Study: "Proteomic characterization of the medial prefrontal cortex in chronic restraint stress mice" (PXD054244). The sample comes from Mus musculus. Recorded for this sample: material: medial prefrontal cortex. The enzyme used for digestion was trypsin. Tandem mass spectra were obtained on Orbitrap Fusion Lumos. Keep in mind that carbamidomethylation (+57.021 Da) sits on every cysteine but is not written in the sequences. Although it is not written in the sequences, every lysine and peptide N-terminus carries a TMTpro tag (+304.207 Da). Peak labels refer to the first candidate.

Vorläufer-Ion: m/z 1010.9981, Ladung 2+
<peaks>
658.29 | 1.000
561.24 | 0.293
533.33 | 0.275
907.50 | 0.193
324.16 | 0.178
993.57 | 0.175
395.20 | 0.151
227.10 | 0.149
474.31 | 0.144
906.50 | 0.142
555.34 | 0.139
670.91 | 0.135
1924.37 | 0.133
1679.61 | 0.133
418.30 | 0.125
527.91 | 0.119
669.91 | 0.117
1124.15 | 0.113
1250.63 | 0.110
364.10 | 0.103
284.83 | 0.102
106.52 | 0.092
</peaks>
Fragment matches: {"561.24": "y6", "658.29": "y7 +P", "418.30": "b1 +L", "533.33": "b2 +D", "906.50": "b6", "1250.63": "b9 +QES", "227.10": "int. PE", "324.16": "int. PPE", "395.20": "int. PPEA"}
Ranked matches:
#1 LDTSGQQESLPPEAGGM | 90%
Modified residues: only the fixed ones; Molecular formula: C78[13C]7H138N20[15N]2O32S; Calculated mass: 2019.9744 Da; Error: +3.6 ppm; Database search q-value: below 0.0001; From protein: RELT-like protein 2 (Rell2, Q8BRJ3); Position in protein: 287-303; Taxon: Mus musculus